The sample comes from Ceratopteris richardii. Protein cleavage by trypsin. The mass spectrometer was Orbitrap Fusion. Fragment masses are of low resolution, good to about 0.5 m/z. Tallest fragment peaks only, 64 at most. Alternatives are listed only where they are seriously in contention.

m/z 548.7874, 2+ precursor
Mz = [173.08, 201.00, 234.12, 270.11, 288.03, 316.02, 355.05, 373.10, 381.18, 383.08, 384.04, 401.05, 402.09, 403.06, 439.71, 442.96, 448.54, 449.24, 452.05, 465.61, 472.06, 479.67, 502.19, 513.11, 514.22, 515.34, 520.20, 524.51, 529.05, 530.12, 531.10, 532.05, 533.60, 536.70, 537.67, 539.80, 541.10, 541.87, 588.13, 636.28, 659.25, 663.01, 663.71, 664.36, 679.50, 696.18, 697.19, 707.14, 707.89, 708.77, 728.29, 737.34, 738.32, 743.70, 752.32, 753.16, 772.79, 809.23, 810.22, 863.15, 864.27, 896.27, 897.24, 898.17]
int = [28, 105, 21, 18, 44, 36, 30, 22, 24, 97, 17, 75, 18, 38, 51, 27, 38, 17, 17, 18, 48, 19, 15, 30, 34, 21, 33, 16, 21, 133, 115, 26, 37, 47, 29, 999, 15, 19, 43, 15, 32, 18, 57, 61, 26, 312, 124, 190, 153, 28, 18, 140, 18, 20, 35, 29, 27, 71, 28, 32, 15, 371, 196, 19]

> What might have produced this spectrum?
  AESLFPAFSK [very strong, 99%]

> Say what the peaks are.
p-H2O(2+) 539.80; y8 896.27; y6 696.18; y8 isotope 897.24; b5-H2O 530.12; y6 isotope 697.19; b2 201.00; b4-H2O 383.08; b4 401.05; y7 809.23; b3 288.03; b8 863.15; a2 173.08; y7 isotope 810.22; y3 381.18; a4 373.10; y2 234.12; b4 isotope 402.09; b4-H2O isotope 384.04; b8 isotope 864.27

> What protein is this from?
NAD(P)-binding domain-containing protein (KP509_28G042600, A0A8T2RDC5), residues 105 to 114.

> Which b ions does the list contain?
b2, b3, b4 and b8.

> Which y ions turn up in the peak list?
y2, y3, y6, y7 and y8.

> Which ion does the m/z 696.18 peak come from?
m/z 696.18 = y6; the last 6 residues (FPAFSK), charge 1+.